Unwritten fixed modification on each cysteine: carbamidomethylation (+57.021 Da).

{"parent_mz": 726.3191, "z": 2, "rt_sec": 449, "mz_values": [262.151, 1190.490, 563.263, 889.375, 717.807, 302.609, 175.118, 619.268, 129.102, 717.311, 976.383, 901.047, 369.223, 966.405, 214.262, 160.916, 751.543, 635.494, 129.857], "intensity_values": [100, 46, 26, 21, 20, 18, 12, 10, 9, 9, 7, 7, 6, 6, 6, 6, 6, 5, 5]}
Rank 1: VDRDCKDWDSR [secure, 99%]
PTMs: only the fixed ones | Chemical formula: C58H90N20O22S | Monoisotopic mass: 1450.6259 Da | Bonds covered: 5 of 10 | Species: Aspergillus brasiliensis | Residues whose order the peaks leave open: V1-D2, R3-D4, C5-D7, W8-D9
What each peak is:
175.118: y1
262.151: y2
563.263: y4
619.268: y9^2+
717.311: p-H2O^2+
717.807: p-NH3^2+
889.375: b7
966.405: y7
1190.490: b9

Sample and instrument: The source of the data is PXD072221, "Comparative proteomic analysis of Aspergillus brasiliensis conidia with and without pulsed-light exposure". The sample analysed here came from Aspergillus brasiliensis CBS 101740. Conditions of this sample: strain: CBS 101740; material: conidia; treatment: untreated control; dose: 0 J/cm2. Peptides were generated by digestion with trypsin. Instrument = Q Exactive HF.